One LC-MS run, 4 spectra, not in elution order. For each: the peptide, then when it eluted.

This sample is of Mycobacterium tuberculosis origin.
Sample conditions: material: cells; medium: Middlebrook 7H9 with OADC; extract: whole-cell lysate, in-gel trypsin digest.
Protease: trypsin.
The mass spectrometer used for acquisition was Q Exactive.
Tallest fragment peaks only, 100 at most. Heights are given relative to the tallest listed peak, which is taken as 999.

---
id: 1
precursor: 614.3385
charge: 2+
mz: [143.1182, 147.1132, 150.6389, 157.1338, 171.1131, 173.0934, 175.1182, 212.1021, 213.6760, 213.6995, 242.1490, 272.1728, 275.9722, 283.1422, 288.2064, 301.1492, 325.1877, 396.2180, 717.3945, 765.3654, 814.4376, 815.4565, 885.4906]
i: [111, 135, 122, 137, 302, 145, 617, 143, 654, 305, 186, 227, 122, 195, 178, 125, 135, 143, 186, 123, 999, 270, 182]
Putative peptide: LGATAPGATLAQ[Deamidated]R (high)
Fragment assignments:
  143.1182 a2
  171.1131 b2
  173.0934 int(AT)
  175.1182 y1
  242.1490 b3
  301.1492 int(GATA)
  325.1877 b4-H2O
  396.2180 b5-H2O
  717.3945 y7
  814.4376 y8
  885.4906 y9
RT (min): 35.3

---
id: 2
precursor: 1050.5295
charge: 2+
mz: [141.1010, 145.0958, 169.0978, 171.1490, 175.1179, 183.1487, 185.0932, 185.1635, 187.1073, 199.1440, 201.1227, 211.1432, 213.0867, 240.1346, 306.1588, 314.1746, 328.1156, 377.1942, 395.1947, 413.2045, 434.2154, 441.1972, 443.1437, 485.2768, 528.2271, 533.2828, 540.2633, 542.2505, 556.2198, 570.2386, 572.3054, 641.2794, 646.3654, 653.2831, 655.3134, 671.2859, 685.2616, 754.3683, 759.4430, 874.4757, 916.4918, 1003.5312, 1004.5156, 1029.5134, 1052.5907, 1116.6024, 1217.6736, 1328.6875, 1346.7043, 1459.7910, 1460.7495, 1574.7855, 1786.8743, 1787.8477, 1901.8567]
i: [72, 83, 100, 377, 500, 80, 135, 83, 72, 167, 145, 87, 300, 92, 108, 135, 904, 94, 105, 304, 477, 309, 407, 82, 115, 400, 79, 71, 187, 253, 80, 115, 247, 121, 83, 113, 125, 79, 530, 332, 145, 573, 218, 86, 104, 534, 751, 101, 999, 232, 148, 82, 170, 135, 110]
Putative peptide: VVDPDDIETLQ[Deamidated]DLIVGAMR (very high)
Fragment assignments:
  171.1490 a2
  175.1179 y1
  185.0932 int(DP-CO)
  199.1440 b2
  213.0867 int(DP)
  306.1588 y2
  314.1746 b3
  377.1942 y3
  434.2154 y4
  441.1972 int(PDDI)
  533.2828 y5
  570.2386 int(PDDIE)
  641.2794 b6
  646.3654 y6
  671.2859 int(PDDIET)
  754.3683 b7
  759.4430 y7
  874.4757 y8
  1003.5312 y9
  1116.6024 y10
  1217.6736 y11
  1328.6875 y12-H2O
  1346.7043 y12
  1459.7910 y13
  1574.7855 y14
  1786.8743 y16
RT (min): 77.2

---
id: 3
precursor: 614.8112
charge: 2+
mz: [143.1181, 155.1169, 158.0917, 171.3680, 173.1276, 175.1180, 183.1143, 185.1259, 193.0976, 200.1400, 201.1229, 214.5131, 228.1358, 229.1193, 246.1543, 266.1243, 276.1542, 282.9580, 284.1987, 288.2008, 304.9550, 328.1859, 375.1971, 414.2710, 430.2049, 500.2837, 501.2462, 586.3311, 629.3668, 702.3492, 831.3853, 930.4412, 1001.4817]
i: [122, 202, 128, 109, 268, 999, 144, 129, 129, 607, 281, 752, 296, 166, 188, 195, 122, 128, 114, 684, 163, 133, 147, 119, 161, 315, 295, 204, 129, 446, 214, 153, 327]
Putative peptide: NIAVQ[Deamidated]PTEEAR (very high)
Fragment assignments:
  158.0917 y1-NH3
  175.1180 y1
  185.1259 int(IA)
  200.1400 a2
  201.1229 int(VQ[Deamidated]-CO)
  228.1358 b2
  229.1193 int(VQ[Deamidated])
  246.1543 y2
  375.1971 y3
  501.2462 y9^2
  702.3492 y6
  831.3853 y7
  930.4412 y8
  1001.4817 y9
RT (min): 23.2

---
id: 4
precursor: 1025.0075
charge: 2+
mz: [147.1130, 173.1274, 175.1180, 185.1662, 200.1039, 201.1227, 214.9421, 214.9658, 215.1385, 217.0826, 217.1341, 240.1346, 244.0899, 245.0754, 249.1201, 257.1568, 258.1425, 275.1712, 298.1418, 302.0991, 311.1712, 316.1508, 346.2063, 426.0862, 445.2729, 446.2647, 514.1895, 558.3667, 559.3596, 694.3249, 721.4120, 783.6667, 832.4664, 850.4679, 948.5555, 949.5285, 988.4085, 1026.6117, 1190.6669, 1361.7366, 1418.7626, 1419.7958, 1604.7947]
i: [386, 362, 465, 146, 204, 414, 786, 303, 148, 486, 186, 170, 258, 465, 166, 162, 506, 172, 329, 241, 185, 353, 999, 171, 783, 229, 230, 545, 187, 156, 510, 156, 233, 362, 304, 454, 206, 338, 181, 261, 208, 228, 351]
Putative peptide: VTDEGEGGNQIVQ[Deamidated]YLVAQK (very high)
Fragment assignments:
  147.1130 y1
  173.1274 a2
  200.1039 int(AQ)
  201.1227 b2
  217.0826 int(TD)
  244.0899 int(GEG)
  245.0754 int(DE)
  258.1425 y2-NH3
  275.1712 y2
  298.1418 b3-H2O
  302.0991 int(DEG)
  316.1508 b3
  346.2063 y3
  445.2729 y4
  558.3667 y5
  721.4120 y6
  850.4679 y7
  949.5285 y8
  1190.6669 y10
  1361.7366 y12
  1418.7626 y13
RT (min): 76.3